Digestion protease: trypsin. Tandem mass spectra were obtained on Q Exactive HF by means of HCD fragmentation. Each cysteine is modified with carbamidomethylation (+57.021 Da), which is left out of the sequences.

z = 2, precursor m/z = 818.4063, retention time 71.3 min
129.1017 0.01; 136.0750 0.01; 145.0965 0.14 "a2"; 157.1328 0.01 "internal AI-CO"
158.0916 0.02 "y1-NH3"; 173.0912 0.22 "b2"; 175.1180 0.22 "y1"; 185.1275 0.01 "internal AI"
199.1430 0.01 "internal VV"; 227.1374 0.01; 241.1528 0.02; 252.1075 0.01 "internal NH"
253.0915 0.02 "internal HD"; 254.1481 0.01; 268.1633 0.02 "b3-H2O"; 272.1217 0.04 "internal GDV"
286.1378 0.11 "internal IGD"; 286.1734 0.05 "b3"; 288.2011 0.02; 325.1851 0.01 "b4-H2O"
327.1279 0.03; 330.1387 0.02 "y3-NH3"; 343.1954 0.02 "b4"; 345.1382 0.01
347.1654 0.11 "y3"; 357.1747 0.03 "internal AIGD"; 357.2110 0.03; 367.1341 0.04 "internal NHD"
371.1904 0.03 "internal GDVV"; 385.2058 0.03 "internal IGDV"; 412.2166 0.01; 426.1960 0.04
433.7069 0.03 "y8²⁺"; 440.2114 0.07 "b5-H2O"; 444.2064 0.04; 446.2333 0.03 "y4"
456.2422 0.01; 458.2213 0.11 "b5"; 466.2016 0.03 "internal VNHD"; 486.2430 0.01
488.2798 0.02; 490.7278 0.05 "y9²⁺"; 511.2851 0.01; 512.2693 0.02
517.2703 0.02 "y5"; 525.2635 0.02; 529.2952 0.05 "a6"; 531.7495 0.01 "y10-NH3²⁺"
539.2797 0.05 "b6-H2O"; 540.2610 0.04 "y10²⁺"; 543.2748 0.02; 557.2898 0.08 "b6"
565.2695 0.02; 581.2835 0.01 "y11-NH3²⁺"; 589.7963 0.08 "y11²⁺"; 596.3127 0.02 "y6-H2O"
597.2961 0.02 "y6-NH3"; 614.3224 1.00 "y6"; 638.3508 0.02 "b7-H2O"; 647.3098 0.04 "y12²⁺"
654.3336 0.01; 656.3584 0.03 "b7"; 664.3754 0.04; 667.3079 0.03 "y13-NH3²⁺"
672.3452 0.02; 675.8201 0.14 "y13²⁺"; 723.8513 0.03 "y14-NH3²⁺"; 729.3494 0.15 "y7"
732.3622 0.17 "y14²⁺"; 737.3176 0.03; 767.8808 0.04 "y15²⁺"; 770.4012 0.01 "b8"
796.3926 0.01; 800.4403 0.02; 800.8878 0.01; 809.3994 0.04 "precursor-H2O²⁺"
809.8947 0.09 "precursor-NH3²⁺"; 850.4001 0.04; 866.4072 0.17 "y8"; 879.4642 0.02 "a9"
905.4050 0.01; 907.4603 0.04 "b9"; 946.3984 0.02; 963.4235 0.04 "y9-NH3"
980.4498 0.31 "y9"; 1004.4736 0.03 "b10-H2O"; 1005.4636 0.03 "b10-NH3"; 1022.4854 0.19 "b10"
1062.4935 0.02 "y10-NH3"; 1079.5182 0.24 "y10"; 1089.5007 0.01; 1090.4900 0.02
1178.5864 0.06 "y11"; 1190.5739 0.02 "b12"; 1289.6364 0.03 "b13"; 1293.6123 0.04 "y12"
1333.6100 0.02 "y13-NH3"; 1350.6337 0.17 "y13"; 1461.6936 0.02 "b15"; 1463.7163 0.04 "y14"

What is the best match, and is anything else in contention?
TAIGDVVNHDPAVGDR (confidence 99%)

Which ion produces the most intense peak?
m/z 614.3224 = y6; the last 6 residues (PAVGDR), charge 1+.

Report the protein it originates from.
Glycogen phosphorylase, muscle form (Pygm, Q9WUB3), residues 625 to 640.

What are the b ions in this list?
b2, b3, b4, b5, b6, b7, b8, b9, b10, b12, b13 and b15.